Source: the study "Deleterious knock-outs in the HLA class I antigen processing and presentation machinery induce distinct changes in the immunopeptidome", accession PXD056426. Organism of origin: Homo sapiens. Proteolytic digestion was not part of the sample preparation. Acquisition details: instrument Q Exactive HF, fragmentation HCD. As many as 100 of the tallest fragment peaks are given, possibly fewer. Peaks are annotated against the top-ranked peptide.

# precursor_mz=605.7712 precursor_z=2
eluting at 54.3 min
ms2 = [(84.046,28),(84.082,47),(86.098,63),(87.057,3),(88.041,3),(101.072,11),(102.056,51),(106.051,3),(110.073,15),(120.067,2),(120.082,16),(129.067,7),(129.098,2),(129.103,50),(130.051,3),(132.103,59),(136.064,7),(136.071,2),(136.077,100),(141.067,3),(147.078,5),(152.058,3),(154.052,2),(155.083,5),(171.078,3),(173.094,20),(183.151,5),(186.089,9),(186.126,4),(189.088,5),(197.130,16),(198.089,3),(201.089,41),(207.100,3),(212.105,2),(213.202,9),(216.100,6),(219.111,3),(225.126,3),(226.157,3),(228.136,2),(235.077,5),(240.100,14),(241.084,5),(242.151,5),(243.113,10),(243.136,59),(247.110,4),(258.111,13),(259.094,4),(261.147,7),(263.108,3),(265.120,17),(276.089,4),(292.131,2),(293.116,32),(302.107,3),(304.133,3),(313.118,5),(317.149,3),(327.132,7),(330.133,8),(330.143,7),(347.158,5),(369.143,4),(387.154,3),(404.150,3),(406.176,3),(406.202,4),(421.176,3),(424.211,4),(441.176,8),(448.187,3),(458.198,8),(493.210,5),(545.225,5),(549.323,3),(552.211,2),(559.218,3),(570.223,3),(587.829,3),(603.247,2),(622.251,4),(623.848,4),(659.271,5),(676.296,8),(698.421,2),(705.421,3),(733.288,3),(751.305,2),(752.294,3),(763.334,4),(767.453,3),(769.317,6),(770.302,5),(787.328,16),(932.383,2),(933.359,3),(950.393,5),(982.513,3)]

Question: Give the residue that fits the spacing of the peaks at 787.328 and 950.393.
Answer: Here the gap is 163.065, a match for tyrosine (Y) with its residue mass of 163.063.

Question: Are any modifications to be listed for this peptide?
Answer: No, none to report.

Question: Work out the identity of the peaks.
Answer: 132.10 y1 +L | 261.15 y2 +E | 424.21 y3 +Y | 201.09 b2 +AE | 330.13 b3 +E | 545.23 b5 +QS | 659.27 b7 +GG | 787.33 b8 +Q | 950.39 b9 +Y | 243.14 y2-18 | 406.20 y3-18 | 769.32 b8-18 | 770.30 b8-17 | 932.38 b9-18 | 933.36 b9-17 | 173.09 a2 | 186.09 internal GQ | 198.09 internal QS-18 | 216.10 internal QS | 240.10 internal EQ-18 | 241.08 internal EE-18 | 243.11 internal GGQ | 258.11 internal EQ | 259.09 internal EE | 265.12 internal YE-28 | 292.13 internal QY | 293.12 internal YE | 330.14 internal QSGG | 369.14 internal EEQ-18 | 387.15 internal EEQ | 406.18 internal GGQY | 421.18 internal QYE | 84.05 imm. E-18 | 86.10 imm. L/I | 101.07 imm. Q | 102.06 imm. E | 136.08 imm. Y

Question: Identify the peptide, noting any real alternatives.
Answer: AEEQSGGQYEL
Confidence: 99%
Also possible: none found

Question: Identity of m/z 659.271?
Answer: m/z 659.271: b7, the first 7 residues (AEEQSGG), charge 1+.

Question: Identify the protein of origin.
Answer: Ubl carboxyl-terminal hydrolase 18 (USP18, Q9UMW8), residues 294 to 304.

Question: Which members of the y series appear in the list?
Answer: y1, y2 and y3.